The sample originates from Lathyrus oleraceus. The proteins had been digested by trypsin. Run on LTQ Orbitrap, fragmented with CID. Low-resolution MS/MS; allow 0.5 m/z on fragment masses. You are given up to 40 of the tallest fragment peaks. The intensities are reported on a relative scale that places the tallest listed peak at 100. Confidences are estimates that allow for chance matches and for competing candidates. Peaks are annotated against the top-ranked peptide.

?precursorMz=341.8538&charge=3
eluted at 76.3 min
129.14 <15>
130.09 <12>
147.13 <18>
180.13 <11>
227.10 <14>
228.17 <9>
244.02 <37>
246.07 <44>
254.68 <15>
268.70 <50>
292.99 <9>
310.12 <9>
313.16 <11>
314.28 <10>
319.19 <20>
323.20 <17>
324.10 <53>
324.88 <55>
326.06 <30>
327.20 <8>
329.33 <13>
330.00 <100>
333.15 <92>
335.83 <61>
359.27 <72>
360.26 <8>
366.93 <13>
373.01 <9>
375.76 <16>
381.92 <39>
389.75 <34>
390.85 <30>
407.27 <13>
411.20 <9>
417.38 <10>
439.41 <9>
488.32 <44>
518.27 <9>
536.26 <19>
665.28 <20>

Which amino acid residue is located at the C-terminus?
Residue: lysine (K).

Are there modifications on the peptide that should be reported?
Modifications to report: none.

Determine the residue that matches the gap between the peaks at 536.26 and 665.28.
The distance between the peaks is 129.02, which fits the residue mass of glutamate (E), 129.04.

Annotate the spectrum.
129.14 -> y1-H2O; 147.13 -> y1; 180.13 -> y3²⁺; 227.10 -> b2-NH3; 246.07 -> y2; 268.70 -> b4²⁺; 313.16 -> y7³⁺; 324.10 -> b5-H2O²⁺; 333.15 -> b5²⁺; 335.83 -> precursor-H2O³⁺; 359.27 -> y3; 360.26 -> y3 isotope; 389.75 -> b6²⁺; 407.27 -> b3; 439.41 -> b7²⁺; 488.32 -> y4; 518.27 -> b4-H2O; 536.26 -> b4; 665.28 -> b5

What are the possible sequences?
SRYEEIVK
Estimated confidence: 99%

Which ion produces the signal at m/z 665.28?
Ion b5 is the peak at m/z 665.28: the first 5 residues (SRYEE), charge 1+.

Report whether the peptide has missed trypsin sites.
Cleavage did not occur after R2; the total is 1.